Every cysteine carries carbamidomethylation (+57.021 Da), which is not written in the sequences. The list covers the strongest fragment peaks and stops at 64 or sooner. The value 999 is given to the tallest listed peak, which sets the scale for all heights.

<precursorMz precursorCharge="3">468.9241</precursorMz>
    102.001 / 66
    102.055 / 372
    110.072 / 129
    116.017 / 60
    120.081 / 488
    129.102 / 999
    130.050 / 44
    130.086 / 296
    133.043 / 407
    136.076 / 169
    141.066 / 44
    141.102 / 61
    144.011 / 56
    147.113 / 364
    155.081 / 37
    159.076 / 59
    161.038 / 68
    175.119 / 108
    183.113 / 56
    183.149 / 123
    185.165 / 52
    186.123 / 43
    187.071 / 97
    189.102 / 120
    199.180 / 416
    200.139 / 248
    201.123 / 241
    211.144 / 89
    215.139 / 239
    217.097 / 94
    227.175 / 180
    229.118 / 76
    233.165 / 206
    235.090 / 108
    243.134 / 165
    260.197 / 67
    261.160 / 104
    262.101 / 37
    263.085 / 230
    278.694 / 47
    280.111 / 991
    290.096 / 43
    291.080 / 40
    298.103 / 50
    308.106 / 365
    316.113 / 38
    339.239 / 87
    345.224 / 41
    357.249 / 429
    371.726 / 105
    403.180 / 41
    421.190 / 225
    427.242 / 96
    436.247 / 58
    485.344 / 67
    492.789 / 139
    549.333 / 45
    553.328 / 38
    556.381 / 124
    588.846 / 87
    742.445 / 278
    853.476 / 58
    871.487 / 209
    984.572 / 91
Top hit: CFILEGEAKPLK
Confidence: very strong
Lower-ranked matches: none close
Chemical formula: C64H105N15O18S
Theoretical neutral mass: 1403.7483 Da
Matched intensity: 80%
Bond coverage: 9 of 11
Protein's organism: Aliivibrio salmonicida
Precursor neutral mass: 1403.750 Da
Peak annotations:
147.113 y1
260.197 y2
357.249 y3
485.344 y4
556.381 y5
278.694 y5++
742.445 y7
371.726 y7++
871.487 y8
436.247 y8++
984.572 y9
492.789 y9++
549.333 y10++
308.106 b2
421.190 b3
129.102 y1-H2O
130.086 y1-NH3
339.239 y3-H2O
853.476 y8-H2O
427.242 y8-H2O++
290.096 b2-H2O
403.180 b3-H2O
133.043 a1
280.111 a2
159.076 int(EG-CO)
183.149 int(PL-CO)
187.071 int(EG)
199.180 int(IL-CO)
200.139 int(AK)
211.144 int(PL)
215.139 int(LE-CO)
227.175 int(IL)
233.165 int(FI-CO)
243.134 int(LE)
261.160 int(FI)
298.103 int(EGE-H2O)
316.113 int(EGE)
102.055 immonium E
120.081 immonium F

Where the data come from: Origin (species): Aliivibrio salmonicida LFI1238. Sample details: strain: LFI1238; medium: minimal medium with 1% beta-chitin as sole carbon source; time: mid-exponential phase. enzyme=trypsin. For these measurements the instrument was Q Exactive and fragmentation was done by HCD.